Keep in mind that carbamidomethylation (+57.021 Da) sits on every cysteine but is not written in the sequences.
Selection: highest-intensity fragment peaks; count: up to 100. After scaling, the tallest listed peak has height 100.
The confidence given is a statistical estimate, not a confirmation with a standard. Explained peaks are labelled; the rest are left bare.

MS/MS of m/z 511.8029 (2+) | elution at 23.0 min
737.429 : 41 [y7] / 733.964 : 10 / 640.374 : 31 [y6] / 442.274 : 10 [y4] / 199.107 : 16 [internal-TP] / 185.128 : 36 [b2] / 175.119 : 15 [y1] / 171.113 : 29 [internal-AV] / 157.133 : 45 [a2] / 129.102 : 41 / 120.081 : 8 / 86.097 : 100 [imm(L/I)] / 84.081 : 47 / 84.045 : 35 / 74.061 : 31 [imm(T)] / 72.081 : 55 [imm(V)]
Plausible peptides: {"AITPPTPAVR": "very strong"}
PTMs: none
Molecular formula: C46H79N13O13
Theoretical neutral mass: 1021.5920 Da
Mass error: -0.8 ppm
Cleavages seen: 5 of 9

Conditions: Protease for the digest: trypsin. MS used: Q Exactive HF.